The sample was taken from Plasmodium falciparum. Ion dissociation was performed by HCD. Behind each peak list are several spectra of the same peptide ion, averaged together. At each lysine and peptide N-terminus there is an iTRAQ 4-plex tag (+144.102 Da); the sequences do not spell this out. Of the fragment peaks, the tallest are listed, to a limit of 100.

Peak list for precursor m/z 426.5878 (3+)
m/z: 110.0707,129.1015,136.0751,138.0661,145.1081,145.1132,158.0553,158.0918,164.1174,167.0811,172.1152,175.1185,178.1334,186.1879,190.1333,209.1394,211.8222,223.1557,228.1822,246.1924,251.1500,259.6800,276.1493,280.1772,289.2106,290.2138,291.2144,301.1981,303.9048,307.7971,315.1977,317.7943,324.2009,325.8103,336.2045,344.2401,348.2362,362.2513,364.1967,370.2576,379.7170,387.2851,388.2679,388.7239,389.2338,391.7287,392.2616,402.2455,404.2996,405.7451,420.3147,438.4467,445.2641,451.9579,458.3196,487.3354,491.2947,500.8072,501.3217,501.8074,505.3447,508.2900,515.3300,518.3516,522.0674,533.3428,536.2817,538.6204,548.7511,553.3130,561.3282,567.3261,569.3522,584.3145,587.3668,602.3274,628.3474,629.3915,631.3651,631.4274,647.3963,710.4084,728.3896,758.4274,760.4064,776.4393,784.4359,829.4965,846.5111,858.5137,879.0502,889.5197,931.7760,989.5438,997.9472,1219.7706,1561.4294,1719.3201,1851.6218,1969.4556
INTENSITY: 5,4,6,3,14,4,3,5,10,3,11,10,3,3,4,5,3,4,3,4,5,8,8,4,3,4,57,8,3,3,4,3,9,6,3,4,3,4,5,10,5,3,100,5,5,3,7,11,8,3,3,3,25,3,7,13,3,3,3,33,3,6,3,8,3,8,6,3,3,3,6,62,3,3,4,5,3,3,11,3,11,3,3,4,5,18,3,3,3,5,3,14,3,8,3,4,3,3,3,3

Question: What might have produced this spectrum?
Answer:
1. MIIEEAKR (near certain)

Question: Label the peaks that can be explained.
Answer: y1 (175.1185); y3 (518.3516); y3++ (259.6800); y4 (647.3963); y4++ (324.2009); y5 (776.4393); y5++ (388.7239); y6 (889.5197); y6++ (445.2641); y7++ (501.8074); b1 (276.1493); b2 (389.2338); b4 (631.3651); b5 (760.4064); y1-NH3 (158.0918); y3-NH3 (501.3217); y4-H2O (629.3915); y4-H2O++ (315.1977); y5-H2O (758.4274); y5-H2O++ (379.7170); internal-EEAK (602.3274); whole tag (145.1081)